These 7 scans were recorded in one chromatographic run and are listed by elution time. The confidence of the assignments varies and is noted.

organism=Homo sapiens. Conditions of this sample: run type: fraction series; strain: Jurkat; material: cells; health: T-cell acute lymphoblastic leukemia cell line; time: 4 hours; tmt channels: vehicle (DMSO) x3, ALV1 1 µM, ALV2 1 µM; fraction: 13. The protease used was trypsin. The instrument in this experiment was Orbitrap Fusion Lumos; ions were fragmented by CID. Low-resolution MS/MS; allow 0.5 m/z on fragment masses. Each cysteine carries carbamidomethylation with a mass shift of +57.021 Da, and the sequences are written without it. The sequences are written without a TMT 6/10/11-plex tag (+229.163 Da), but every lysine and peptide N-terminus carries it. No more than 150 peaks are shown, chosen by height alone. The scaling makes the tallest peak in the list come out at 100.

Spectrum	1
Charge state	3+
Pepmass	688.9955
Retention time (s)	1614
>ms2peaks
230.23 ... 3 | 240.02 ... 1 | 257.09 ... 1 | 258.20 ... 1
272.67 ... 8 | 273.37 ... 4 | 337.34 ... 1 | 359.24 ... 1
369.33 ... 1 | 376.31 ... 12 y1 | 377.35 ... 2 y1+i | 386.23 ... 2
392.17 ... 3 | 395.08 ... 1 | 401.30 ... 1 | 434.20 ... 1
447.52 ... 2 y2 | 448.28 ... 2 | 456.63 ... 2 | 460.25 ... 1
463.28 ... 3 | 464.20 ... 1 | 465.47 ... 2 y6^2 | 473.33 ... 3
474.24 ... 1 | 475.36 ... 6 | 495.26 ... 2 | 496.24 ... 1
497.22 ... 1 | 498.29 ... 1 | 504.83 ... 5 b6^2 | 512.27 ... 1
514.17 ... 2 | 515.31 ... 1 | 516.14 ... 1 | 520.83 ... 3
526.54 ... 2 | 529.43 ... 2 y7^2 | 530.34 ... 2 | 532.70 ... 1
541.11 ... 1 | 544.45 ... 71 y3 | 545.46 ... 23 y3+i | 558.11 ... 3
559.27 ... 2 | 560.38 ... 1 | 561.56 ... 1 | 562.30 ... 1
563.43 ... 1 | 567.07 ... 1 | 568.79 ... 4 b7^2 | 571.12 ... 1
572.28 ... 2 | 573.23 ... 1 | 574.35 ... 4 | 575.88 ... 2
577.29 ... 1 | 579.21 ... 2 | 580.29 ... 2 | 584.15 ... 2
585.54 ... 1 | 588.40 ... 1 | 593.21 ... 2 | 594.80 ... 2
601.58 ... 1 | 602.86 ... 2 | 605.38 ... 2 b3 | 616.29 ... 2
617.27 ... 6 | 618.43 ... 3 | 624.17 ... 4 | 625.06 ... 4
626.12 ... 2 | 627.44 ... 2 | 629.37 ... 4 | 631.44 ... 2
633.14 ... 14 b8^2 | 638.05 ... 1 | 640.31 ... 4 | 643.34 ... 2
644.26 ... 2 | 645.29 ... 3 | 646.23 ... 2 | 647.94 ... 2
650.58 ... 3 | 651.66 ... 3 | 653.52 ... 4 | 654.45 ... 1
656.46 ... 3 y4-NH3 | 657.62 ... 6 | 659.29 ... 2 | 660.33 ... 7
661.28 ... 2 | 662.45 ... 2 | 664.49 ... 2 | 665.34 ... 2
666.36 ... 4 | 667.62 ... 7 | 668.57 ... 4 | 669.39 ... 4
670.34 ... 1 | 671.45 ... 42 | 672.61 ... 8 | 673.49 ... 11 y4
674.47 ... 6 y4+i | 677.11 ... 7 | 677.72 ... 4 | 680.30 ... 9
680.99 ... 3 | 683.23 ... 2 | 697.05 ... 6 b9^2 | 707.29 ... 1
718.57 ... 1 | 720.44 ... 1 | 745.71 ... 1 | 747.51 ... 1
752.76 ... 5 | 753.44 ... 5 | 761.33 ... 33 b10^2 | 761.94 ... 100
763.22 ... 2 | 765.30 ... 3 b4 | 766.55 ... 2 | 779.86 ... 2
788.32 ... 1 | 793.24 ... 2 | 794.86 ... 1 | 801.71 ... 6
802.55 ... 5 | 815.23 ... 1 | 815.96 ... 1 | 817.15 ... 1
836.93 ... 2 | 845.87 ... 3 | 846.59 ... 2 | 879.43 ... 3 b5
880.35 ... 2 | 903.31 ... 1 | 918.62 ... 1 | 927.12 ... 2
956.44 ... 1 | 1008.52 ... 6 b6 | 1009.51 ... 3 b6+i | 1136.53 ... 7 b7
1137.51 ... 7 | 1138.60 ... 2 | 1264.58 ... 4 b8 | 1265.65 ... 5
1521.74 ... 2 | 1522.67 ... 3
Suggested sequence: EDMCNEQQQEPAK
Match probability: 0.99
Precursor error: -0.5 ppm
Matched intensity: 33%
Organism: Homo sapiens

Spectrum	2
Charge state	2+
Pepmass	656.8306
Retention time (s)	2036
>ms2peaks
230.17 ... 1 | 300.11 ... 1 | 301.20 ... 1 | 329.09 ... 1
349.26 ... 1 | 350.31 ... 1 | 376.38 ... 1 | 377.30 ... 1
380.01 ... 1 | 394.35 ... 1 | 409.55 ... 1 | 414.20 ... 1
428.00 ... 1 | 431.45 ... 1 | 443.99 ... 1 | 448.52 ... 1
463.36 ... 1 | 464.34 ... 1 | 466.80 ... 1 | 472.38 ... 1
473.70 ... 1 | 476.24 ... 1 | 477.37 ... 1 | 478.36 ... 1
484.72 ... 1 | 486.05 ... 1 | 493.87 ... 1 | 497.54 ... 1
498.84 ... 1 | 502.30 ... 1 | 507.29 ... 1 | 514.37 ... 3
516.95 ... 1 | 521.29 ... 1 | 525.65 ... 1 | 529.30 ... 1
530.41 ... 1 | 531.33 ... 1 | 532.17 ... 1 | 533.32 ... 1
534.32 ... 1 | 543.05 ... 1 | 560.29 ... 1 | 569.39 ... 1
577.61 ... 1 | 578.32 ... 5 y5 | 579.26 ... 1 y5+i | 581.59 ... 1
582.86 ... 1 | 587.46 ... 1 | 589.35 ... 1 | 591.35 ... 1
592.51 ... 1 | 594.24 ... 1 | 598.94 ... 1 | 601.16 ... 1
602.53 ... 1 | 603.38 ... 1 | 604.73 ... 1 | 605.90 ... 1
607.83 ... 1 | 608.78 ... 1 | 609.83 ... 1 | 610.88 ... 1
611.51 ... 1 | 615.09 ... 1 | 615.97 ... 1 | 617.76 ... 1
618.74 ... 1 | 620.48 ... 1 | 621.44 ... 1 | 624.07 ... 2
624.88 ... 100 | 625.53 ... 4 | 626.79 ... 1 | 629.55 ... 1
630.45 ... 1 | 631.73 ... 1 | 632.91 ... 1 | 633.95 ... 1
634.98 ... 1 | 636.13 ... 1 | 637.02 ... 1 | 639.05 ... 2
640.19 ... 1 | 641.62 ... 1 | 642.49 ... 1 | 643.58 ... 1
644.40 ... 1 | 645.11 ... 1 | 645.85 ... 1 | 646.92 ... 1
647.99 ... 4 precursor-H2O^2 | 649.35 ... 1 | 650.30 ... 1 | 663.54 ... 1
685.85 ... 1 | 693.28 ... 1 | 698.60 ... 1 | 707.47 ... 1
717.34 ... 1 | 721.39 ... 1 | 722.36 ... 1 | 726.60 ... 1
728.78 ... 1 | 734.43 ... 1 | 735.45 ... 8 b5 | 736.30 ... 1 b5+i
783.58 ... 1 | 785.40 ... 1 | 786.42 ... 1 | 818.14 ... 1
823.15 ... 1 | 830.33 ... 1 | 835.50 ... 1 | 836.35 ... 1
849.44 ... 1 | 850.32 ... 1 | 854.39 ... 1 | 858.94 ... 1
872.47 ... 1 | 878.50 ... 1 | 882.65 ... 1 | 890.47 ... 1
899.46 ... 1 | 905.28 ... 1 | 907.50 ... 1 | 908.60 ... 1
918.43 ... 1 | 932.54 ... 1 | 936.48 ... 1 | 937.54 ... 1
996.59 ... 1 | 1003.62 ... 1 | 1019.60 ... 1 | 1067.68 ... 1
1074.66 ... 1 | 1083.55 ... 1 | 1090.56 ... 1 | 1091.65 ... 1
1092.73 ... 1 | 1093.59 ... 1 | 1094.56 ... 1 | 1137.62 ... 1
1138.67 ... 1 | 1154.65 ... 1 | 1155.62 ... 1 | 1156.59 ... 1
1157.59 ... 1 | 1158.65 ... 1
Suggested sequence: FSGVDM(ox)NAAR
Match probability: 0.60
Competing matches: anything else, probability 0.40

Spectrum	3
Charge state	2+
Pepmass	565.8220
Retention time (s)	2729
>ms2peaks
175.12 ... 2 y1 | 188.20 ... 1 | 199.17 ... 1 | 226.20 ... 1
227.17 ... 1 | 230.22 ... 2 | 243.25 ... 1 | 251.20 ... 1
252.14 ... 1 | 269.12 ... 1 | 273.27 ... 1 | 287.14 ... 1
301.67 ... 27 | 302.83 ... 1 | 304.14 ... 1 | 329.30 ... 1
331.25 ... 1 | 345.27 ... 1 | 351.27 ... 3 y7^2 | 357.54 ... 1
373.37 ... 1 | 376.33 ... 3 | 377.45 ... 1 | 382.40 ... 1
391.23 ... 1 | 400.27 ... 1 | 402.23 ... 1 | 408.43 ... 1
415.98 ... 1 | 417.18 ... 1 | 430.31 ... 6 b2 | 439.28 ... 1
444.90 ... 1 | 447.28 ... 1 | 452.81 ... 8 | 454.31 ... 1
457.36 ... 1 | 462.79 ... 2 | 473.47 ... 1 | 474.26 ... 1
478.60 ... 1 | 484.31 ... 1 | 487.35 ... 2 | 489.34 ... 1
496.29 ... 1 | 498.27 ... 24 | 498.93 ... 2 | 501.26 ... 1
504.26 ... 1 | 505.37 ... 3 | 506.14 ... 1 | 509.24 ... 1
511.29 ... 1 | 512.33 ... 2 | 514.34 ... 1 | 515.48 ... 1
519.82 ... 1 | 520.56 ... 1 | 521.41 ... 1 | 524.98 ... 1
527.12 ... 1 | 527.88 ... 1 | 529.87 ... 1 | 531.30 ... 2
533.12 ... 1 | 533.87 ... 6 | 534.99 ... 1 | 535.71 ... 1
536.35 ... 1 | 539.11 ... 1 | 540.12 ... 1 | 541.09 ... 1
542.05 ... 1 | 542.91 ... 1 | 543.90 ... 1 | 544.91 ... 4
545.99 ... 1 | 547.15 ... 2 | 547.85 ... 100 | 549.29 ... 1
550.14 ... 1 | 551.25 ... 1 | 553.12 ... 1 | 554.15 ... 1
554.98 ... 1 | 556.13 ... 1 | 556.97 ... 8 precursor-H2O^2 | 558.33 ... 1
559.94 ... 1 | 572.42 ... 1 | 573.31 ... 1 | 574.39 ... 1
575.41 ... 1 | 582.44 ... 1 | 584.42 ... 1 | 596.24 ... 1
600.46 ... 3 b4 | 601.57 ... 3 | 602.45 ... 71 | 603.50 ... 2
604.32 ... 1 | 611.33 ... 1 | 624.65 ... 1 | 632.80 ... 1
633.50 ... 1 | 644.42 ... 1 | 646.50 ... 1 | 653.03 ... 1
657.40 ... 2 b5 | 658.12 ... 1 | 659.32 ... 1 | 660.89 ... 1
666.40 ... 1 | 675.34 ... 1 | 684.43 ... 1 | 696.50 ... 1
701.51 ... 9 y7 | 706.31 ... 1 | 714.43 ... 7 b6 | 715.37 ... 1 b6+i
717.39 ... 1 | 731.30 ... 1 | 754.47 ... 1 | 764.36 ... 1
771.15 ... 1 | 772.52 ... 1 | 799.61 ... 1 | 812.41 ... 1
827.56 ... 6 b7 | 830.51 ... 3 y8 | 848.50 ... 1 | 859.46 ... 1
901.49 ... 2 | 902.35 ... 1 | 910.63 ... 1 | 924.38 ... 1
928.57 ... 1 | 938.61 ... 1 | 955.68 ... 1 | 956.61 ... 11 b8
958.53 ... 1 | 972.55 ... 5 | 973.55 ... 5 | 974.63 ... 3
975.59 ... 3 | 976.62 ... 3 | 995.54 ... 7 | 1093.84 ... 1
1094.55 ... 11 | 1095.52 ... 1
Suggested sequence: AEGLGGLER
Match probability: 0.99
Precursor error: +0.0 ppm
Matched intensity: 14%
Organism: Homo sapiens

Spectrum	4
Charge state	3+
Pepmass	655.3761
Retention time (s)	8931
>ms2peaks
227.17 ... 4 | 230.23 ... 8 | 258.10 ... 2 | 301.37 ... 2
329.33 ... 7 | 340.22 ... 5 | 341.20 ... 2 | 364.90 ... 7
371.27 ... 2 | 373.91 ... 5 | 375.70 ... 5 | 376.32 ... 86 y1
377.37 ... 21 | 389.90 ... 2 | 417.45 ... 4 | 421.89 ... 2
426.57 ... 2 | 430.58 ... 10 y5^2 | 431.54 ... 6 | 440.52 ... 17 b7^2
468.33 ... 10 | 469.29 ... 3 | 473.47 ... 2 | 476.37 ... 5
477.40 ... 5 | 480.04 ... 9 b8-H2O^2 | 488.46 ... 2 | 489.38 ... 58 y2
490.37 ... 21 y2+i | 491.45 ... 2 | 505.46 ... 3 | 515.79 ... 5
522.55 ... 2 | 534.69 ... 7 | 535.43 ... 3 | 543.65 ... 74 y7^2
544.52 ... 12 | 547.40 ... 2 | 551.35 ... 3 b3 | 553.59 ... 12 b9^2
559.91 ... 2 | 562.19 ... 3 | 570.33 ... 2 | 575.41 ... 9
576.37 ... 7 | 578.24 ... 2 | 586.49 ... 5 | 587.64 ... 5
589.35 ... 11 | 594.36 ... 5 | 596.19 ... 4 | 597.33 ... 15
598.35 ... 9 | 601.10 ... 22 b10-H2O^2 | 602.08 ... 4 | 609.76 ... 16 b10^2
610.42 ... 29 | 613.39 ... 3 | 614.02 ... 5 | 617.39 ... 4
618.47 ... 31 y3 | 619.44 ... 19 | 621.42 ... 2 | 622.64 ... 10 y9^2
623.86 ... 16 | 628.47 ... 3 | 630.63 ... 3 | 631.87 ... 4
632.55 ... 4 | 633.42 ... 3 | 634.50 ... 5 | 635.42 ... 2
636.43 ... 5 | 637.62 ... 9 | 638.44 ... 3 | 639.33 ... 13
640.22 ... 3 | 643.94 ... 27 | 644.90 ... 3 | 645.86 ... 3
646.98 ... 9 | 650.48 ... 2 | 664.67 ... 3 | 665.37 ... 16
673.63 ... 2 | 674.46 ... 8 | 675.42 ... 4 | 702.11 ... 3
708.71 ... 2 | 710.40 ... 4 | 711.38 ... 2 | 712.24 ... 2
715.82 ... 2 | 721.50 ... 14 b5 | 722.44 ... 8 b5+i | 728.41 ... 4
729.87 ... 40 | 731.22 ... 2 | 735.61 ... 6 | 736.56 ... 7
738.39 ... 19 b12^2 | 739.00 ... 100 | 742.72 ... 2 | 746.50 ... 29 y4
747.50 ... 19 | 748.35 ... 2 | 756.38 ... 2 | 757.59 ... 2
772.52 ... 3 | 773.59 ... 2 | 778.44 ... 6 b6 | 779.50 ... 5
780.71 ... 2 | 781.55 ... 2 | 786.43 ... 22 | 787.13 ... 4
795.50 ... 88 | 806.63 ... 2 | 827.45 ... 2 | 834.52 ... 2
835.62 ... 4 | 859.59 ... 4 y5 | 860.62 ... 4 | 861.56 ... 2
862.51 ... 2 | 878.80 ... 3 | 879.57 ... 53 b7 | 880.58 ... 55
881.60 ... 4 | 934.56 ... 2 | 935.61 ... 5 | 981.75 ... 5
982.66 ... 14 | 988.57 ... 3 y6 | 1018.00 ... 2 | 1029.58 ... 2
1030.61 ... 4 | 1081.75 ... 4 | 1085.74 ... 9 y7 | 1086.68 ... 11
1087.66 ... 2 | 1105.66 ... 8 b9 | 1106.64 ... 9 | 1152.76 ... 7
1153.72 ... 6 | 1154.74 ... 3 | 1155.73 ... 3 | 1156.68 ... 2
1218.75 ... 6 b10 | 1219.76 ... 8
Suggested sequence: FSSVAGTPEIQELK
Match probability: 0.99
Precursor error: +1.7 ppm
Matched intensity: 36%
Organism: Homo sapiens

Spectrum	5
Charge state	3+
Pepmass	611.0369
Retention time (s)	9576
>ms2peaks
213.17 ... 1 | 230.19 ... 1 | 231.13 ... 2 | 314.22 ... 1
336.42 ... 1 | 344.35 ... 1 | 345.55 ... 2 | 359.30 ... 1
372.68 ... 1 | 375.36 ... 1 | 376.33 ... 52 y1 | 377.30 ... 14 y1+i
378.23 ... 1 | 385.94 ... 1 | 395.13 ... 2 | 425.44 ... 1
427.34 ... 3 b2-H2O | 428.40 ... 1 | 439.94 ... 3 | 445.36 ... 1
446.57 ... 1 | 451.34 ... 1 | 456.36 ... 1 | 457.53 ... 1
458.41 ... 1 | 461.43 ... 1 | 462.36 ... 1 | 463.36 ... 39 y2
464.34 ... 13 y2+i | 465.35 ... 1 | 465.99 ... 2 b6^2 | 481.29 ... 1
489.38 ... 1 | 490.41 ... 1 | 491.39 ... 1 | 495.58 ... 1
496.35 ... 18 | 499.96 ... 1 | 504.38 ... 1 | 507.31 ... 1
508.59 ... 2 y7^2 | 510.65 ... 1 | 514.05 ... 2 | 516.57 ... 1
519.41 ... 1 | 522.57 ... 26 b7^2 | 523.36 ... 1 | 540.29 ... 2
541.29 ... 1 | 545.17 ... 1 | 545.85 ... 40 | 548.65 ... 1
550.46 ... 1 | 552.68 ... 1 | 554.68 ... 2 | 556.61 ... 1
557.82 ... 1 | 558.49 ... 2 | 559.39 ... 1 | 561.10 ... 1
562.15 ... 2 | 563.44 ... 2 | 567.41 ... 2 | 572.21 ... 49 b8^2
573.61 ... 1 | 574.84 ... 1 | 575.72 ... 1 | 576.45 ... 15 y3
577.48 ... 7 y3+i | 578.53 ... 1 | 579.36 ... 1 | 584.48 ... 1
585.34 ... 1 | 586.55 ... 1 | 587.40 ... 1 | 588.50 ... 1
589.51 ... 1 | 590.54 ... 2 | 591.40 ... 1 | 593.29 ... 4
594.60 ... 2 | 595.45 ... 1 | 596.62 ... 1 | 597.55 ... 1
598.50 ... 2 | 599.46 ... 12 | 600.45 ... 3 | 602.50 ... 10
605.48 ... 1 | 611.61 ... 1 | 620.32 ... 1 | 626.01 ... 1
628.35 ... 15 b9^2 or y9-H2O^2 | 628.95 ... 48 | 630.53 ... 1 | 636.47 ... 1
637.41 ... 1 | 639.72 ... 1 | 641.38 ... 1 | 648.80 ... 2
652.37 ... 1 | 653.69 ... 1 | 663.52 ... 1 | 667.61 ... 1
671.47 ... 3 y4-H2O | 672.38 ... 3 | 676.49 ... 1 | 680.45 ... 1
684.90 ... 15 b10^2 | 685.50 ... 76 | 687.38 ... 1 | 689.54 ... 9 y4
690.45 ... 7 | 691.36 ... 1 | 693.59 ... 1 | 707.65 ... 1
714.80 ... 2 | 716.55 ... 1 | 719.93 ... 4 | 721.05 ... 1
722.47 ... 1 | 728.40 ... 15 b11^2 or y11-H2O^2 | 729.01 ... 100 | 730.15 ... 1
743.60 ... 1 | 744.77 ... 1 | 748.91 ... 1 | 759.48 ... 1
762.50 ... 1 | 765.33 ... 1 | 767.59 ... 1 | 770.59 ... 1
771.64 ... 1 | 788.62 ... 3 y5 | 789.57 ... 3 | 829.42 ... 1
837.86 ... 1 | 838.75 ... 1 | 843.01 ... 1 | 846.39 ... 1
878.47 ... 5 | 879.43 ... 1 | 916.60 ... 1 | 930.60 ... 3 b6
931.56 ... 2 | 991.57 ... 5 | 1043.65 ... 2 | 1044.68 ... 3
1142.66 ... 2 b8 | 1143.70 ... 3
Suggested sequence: QSLEENIVILSK
Match probability: 0.99
Precursor error: +1.1 ppm
Matched intensity: 39%
Organism: Homo sapiens

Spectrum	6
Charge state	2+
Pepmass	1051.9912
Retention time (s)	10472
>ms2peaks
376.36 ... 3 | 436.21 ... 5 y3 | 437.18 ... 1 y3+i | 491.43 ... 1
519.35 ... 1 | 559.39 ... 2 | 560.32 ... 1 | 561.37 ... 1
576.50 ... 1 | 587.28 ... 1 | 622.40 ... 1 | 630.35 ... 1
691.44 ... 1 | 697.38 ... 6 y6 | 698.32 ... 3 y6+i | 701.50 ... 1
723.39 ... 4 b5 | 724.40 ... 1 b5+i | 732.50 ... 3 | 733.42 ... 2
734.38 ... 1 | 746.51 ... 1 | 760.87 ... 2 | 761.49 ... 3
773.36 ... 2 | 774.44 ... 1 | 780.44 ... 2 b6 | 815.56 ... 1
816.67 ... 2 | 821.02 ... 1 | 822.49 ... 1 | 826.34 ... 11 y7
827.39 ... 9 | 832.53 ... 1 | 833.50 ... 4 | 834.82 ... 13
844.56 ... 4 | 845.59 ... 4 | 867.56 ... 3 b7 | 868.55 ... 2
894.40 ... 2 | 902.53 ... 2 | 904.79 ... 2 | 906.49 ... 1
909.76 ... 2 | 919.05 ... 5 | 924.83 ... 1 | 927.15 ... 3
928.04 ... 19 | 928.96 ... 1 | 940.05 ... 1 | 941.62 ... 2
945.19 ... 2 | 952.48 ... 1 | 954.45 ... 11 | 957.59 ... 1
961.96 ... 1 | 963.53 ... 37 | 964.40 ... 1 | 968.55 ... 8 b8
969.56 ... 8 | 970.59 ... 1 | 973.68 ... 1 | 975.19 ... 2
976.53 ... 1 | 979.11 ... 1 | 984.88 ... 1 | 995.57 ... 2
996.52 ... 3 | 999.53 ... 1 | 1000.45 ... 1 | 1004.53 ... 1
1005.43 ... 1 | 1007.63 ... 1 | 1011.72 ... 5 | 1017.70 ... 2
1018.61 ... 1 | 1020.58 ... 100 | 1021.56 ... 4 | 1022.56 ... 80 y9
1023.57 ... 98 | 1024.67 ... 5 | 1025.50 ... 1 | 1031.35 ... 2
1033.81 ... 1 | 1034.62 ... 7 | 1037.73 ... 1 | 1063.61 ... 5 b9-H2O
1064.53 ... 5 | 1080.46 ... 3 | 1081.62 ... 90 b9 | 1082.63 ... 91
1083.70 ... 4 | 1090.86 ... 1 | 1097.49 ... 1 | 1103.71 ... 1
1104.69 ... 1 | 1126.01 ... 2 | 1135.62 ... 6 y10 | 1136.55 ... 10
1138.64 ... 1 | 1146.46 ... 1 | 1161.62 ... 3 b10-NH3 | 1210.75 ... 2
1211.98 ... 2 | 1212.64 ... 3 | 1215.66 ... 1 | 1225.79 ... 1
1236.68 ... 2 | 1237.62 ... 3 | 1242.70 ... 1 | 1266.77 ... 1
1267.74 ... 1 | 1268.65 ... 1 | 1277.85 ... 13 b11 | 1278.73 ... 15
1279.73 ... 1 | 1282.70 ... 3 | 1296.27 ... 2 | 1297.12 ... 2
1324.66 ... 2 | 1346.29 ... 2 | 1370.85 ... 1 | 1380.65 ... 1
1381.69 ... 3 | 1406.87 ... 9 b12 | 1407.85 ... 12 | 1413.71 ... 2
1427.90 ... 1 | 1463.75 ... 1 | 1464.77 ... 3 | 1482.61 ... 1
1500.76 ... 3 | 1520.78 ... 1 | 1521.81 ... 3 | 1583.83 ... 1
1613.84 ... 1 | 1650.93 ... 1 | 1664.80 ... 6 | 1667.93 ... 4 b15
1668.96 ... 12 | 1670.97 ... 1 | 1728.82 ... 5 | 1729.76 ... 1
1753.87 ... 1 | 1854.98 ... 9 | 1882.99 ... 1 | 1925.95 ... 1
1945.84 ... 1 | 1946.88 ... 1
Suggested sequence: SGM(ox)TTGSTLPVEGGFWAC
Match probability: 0.99
Precursor error: +1.3 ppm
Matched intensity: 28%
Organism: Homo sapiens

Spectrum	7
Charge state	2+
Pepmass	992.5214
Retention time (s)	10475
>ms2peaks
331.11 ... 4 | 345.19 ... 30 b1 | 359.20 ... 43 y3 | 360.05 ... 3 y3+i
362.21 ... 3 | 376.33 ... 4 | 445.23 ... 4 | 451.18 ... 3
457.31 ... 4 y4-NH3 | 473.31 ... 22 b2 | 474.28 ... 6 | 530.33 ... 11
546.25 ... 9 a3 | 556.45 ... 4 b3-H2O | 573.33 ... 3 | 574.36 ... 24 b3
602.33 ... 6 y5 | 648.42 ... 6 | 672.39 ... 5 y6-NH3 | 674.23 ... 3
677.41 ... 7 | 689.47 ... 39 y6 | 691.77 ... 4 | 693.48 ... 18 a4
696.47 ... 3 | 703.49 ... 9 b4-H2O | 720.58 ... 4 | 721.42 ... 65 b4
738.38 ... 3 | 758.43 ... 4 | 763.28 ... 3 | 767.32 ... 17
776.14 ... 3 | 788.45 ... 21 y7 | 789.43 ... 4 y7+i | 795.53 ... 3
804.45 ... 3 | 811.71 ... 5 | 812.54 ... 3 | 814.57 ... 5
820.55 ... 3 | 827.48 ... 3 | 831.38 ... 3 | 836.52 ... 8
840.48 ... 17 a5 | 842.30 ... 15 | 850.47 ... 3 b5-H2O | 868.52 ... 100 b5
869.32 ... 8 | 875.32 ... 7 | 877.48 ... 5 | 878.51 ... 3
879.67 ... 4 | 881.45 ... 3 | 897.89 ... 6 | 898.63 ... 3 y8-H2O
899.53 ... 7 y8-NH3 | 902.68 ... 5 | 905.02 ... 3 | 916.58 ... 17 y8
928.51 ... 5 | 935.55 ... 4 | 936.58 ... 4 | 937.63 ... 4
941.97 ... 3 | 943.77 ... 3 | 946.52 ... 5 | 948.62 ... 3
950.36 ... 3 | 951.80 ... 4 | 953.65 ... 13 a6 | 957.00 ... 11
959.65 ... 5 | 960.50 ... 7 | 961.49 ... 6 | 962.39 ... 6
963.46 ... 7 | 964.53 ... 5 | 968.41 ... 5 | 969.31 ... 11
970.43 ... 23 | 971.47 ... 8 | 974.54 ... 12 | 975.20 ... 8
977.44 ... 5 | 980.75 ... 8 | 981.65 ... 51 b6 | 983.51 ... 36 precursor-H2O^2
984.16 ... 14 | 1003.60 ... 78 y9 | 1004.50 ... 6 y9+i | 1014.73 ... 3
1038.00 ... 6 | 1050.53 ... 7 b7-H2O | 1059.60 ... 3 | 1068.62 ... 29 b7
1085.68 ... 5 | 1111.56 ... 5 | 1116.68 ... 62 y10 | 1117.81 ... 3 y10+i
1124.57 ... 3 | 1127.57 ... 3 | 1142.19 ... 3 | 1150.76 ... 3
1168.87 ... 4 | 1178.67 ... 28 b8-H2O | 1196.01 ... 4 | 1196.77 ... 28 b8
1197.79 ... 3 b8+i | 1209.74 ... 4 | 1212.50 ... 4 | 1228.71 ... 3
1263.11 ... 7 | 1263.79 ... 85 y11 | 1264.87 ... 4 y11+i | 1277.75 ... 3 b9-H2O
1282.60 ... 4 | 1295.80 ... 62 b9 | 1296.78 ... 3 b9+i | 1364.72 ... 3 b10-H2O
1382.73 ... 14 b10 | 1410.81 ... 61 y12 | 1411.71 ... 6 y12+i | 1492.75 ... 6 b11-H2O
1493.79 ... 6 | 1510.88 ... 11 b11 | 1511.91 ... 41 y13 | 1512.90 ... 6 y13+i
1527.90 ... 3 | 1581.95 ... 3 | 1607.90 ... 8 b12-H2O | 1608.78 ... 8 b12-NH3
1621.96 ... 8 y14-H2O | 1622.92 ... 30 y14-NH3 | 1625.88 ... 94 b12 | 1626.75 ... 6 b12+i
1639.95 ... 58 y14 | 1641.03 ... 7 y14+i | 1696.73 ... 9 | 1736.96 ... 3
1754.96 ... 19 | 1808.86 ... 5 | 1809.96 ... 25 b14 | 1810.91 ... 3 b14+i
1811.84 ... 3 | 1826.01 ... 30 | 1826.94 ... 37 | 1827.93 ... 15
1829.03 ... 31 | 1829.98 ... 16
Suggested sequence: DQTFFLSQVSQDALR
Match probability: 0.99
Precursor error: +0.9 ppm
Matched intensity: 69%
Organism: Homo sapiens